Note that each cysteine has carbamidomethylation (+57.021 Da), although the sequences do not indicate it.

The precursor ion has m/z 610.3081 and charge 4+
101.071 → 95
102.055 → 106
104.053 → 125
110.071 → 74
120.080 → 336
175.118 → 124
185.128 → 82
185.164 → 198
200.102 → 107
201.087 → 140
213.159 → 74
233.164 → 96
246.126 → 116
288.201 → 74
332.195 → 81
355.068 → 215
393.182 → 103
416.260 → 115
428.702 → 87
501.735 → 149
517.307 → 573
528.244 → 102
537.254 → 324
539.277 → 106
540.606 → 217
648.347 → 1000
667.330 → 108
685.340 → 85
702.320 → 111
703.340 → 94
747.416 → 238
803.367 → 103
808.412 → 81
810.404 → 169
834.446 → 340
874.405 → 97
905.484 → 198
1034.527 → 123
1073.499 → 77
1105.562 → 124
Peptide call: CIKNDATAQAFLAEASVMTQLR
Confidence: 0.99
PTMs: only the fixed ones | Monoisotopic mass: 2437.2094 Da | Precursor mass error: -2.5 ppm | Explained intensity: 79% | Protein match: Tyrosine-protein kinase CSK (CSK, P41240) | Stretches of unproven order: C1-A6, F11-L12
Matched peaks: 101.071 immonium Q, 102.055 immonium E, 104.053 immonium M, 120.080 immonium F, 175.118 y1, 185.128 internal LA, 200.102 internal AQ, 201.087 internal AE, 246.126 a2, 288.201 y2, 332.195 internal AFL, 393.182 b7-H2O(2+), 416.260 y3, 428.702 b8-H2O(2+), 501.735 b9(2+), 517.307 y4, 528.244 b10-H2O(2+), 537.254 b10(2+), 648.347 y5, 667.330 b12(2+), 702.320 b6, 747.416 y6, 803.367 b7, 834.446 y7, 874.405 b8, 905.484 y8, 1034.527 y9, 1073.499 b10, 1105.562 y10

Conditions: Sample: Homo sapiens. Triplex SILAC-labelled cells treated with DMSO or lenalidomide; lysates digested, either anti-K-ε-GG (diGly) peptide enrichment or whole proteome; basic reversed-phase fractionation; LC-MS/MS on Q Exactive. The sample: extract: whole proteome; method: triplex SILAC (light/medium/heavy), basic reversed-phase fractionation, Q Exactive; silac mix: light lenalidomide 1 uM, medium lenalidomide 10 uM, heavy DMSO; fraction: 17. For digestion, trypsin was used. The peptide ions were fragmented by HCD.